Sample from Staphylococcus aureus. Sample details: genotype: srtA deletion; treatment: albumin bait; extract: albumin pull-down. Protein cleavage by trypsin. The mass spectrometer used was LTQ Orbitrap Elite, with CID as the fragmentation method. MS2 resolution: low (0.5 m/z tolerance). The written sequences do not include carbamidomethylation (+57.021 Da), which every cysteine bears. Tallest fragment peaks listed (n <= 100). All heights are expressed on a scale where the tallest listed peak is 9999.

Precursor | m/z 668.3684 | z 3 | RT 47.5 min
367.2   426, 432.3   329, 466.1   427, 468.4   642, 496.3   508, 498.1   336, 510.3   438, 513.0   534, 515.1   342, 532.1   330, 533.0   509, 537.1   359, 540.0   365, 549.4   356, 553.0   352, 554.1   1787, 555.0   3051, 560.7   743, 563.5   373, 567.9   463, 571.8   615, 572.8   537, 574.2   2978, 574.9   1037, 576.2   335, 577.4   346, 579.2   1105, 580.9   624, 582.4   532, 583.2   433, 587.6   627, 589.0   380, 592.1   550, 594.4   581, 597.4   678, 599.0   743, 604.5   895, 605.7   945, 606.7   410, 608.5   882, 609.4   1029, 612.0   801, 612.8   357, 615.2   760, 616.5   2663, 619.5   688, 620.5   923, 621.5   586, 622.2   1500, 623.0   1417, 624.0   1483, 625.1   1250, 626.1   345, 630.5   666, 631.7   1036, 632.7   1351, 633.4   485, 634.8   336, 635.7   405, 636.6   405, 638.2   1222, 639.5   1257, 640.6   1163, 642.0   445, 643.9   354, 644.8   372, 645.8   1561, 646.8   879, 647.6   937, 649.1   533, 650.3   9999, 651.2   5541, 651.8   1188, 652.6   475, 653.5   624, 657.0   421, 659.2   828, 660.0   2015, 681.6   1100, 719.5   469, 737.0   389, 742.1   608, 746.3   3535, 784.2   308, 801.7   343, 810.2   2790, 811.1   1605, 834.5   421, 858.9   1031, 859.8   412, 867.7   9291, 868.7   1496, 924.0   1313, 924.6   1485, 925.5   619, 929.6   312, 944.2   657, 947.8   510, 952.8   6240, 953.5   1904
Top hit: VGLNEETLSILDTEITKK [0.99]
Formula: C87H151N21O32; Calculated mass: 2002.0834 Da; Precursor mass error: -0.0 ppm; Explained intensity: 22%
Identified fragments: 867.7 -> y15^2+, 952.8 -> y17^2+, 746.3 -> y13^2+, 616.5 -> y16^3+, 924.0 -> y16^2+, 681.6 -> y12^2+, 719.5 -> y6, 834.5 -> y7